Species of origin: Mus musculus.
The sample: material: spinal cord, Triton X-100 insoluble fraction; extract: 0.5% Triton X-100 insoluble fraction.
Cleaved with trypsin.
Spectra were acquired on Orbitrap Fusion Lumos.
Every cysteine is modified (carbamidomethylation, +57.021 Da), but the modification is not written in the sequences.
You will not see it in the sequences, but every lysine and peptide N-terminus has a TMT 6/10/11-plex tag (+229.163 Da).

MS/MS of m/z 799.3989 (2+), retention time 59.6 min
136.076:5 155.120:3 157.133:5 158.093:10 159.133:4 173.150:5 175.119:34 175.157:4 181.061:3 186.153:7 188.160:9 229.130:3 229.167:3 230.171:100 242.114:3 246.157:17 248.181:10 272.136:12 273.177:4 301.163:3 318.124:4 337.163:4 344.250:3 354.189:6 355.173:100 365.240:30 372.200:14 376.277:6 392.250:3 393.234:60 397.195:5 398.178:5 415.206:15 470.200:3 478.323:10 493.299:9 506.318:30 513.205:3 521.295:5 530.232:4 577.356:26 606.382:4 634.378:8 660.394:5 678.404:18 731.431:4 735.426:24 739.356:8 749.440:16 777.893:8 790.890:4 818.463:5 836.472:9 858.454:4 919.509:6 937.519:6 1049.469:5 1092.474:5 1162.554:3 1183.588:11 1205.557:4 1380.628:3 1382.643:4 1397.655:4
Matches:
#1 YLATASTM[Oxidation]DH[Oxidation]AR: 0.75
#2 something else: 0.25
Neutral mass: 1596.783 Da
Fragment assignments: [(136.076, "imm(Y)"), (158.093, "y1-NH3+"), (175.119, "y1+"), (229.130, "y2-NH3+"), (230.171, "cleaved tag"), (246.157, "y2+"), (365.240, "a1+"), (393.234, "b1+"), (478.323, "a2+"), (506.318, "b2+"), (577.356, "b3+"), (660.394, "b4-H2O+"), (678.404, "b4+"), (731.431, "b5-H2O+"), (749.440, "b5+"), (790.890, "precursor-NH3++"), (818.463, "b6-H2O+"), (836.472, "b6+"), (919.509, "b7-H2O+"), (937.519, "b7+"), (1092.474, "y10+"), (1205.557, "y11+")]